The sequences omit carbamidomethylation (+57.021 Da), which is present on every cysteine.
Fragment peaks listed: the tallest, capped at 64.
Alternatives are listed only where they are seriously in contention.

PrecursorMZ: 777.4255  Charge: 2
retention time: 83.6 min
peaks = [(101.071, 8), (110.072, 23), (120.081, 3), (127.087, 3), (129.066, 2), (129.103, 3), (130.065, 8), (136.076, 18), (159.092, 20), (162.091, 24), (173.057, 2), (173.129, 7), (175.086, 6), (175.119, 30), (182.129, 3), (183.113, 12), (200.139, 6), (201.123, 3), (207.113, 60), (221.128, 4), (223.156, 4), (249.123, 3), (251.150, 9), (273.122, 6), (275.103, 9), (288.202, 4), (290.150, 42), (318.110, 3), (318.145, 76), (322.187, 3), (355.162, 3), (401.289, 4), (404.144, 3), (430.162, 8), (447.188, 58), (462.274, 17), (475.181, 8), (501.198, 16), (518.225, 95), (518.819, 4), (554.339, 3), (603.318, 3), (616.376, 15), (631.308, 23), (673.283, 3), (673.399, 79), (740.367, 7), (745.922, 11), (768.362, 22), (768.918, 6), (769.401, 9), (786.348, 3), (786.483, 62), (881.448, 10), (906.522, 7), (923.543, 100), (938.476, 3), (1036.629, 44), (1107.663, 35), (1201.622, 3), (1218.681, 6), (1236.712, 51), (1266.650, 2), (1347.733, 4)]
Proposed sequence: (+26)-YQEALHLGSQLLR
Confidence in the match: 85%
Could also be: something unlisted - 15%
Mass error: +0.2 ppm
Share of listed intensity explained: 82%
Protein: 26S proteasome non-ATPase regulatory subunit 11 (PSMD11, O00231)
Protein's organism: Homo sapiens
Precursor neutral mass: 1552.836 Da
Labelled peaks:
Imm-Q	101.071
Imm-H	110.072
Imm-Y	136.076
a1	162.091
y1	175.119
LH-CO internal	223.156
LH internal	251.150
GSQ internal	273.122
y2	288.202
a2	290.150
b2	318.145
ALH internal	322.187
y3	401.289
b3-NH3	430.162
b3	447.188
y8^2	462.274
b4-NH3	501.198
b4	518.225
y9^2	518.819
y10^2	554.339
a5	603.318
y5	616.376
b5	631.308
y6	673.399
b6	768.362
p-NH3^2	768.918
y7	786.483
b7	881.448
y8-NH3	906.522
y8	923.543
b8	938.476
y9	1036.629
y10	1107.663
y11-H2O	1218.681
y11	1236.712
b11	1266.650
y12-NH3	1347.733

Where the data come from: Origin (species): Homo sapiens. Experimental condition: strain: HCT116; material: cells; genotype: PSMD6-EGFP-3xFLAG knock-in (homozygous); treatment: formaldehyde cross-linking 0.2%; extract: anti-FLAG pull-down, FLAG peptide elution. Digestion: trypsin. These are HCD spectra acquired on Q Exactive.